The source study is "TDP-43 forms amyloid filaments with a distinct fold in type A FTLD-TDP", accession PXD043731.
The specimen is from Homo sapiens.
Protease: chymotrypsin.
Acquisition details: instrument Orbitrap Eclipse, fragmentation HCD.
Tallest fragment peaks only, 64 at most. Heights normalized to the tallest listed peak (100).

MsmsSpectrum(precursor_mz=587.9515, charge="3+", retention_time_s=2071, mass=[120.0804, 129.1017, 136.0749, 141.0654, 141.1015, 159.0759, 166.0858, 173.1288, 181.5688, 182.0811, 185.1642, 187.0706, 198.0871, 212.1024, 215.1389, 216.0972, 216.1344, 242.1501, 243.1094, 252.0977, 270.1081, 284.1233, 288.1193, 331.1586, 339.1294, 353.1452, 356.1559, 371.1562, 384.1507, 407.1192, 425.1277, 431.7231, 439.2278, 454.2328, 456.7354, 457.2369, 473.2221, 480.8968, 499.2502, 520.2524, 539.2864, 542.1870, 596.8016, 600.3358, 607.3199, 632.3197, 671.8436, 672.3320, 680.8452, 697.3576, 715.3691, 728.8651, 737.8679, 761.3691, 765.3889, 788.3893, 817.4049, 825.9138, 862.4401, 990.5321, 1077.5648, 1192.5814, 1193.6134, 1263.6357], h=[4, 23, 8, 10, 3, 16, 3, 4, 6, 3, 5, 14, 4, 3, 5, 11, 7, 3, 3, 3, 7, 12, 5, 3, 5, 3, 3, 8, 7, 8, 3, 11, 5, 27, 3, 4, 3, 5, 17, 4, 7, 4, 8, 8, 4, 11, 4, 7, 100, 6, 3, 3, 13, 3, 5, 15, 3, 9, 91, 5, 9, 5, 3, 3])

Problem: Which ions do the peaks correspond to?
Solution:
ion	m/z
imm(F)	120.0804
a2	159.0759
y1	166.0858
b2	187.0706
int(TN-H2O)	198.0871
int(NP)	212.1024
int(TI)	215.1389
int(TN)	216.0972
int(SK)	216.1344
b3-H2O	270.1081
int(PAD)	284.1233
b3	288.1193
int(DSK)	331.1586
int(PADS)	371.1562
b4-H2O	384.1507
y8^2+	431.7231
int(PADSK)	499.2502
y10^2+	539.2864
y11^2+	596.8016
y5	607.3199
y12^2+	632.3197
y13-H2O^2+	671.8436
y13-NH3^2+	672.3320
y13^2+	680.8452
y14-H2O^2+	728.8651
y14^2+	737.8679
y7	765.3889
y15^2+	788.3893
y8	862.4401
y9	990.5321
y10	1077.5648
y11	1192.5814
y12	1263.6357

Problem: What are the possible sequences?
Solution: GETNPADSKPGTIRGDF
Estimated confidence: 99%
Other possibilities: none close

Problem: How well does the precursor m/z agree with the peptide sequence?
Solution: Referenced to the computed m/z of 587.9516, the error is -0.2 ppm.

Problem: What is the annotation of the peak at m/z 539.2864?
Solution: Peak m/z 539.2864 -> y10^2+: the last 10 residues (SKPGTIRGDF), charge 2+.

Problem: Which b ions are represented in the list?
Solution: b2 and b3.